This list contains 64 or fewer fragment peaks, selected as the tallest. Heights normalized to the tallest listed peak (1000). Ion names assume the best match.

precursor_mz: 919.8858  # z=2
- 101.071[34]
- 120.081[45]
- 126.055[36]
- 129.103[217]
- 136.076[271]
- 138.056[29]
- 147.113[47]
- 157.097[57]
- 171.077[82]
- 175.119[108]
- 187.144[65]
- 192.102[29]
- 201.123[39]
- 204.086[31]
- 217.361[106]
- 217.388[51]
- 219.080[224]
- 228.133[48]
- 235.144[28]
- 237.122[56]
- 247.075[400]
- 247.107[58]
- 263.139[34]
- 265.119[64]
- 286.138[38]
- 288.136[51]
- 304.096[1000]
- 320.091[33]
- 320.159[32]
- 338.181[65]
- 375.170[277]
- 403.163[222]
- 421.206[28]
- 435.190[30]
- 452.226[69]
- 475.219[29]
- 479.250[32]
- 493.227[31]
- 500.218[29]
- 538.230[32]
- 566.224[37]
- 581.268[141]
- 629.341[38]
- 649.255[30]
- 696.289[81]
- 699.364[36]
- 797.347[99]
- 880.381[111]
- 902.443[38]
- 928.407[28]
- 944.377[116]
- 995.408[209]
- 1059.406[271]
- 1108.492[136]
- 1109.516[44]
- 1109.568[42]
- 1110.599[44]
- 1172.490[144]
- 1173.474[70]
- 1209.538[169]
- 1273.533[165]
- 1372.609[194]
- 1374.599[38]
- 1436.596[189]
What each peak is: 175.119: y1, 338.181: y2, 452.226: y3, 581.268: y4, 696.289: y5, 797.347: y6, 944.377: y7, 1059.406: y8, 1172.490: y9, 1273.533: y10, 1436.596: y11, 247.075: b2, 304.096: b3, 403.163: b4, 566.224: b5, 880.381: y7-CH4SO, 995.408: y8-CH4SO, 1108.492: y9-CH4SO, 1209.538: y10-CH4SO, 1372.609: y11-CH4SO, 219.080: a2, 375.170: a4, 538.230: a5, 129.103: internal-GV-CO, 157.097: internal-GV, 235.144: internal-VY-CO, 237.122: internal-YT-CO, 247.107: internal-YT-H2O, 263.139: internal-VY, 265.119: internal-YT, 288.136: internal-MGV, 320.159: internal-GVY, 421.206: internal-GVYT, 493.227: internal-YTLD, 136.076: imm(Y)
Peptide call: DMGVYTLDM[Oxidation]TDENYR
Match confidence: 99%
Mods: oxidation on M9
Molecular formula: C76H115N19O30S2
Monoisotopic mass: 1837.7499 Da
Error: +3.9 ppm
Bonds covered: 13 of 14
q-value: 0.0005
Protein match: Cell adhesion molecule CEACAM1 (Ceacam1, P31809)
Location: 116-130
Protein's organism: Mus musculus
Neutral mass: 1837.757 Da
Stretches of unproven order: D1-M2

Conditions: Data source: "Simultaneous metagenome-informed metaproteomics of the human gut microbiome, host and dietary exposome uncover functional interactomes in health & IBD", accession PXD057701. The study's record names Homo sapiens and Mus musculus. Protein digestion was performed with trypsin. The spectra were recorded with HCD fragmentation.